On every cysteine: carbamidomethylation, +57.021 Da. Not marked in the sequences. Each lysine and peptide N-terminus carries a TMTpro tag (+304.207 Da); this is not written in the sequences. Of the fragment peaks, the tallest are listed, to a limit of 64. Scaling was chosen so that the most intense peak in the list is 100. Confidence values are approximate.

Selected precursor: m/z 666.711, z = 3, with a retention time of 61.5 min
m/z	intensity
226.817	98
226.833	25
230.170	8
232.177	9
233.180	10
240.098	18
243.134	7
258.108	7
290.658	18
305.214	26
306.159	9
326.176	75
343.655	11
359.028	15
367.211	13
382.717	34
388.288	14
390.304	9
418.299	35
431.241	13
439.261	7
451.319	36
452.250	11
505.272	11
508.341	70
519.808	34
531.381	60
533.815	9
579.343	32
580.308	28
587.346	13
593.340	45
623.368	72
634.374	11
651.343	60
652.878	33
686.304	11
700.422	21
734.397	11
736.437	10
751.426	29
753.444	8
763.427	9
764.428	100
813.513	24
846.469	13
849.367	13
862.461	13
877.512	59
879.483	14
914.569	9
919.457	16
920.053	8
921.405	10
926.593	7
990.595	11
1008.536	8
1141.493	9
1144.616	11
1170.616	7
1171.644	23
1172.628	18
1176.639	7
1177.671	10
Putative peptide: M(+15.99)QALLLEQQDGK
Estimated confidence: 0.75
Could also be: M(+15.99)QALILEQQDGK (0.20)
Precursor neutral mass: 1997.111 Da
Peak identities (best match): b4 764.428, y3 623.368, y2 508.341, b3 651.343, b5 877.512, y1 451.319, y4 751.426, b2 580.308, tag ion 305.214, b5-CH4SO 813.513, y5 879.483, y5-H2O++ 431.241, y4-H2O++ 367.211, b3-CH4SO 587.346, y5-NH3 862.461, b6 990.595, y4-NH3 734.397, b1 452.250, a4 736.437, y6 1008.536, b6-CH4SO 926.593

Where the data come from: The proteins underwent trypsin digestion. Instrument used: Orbitrap Fusion Lumos.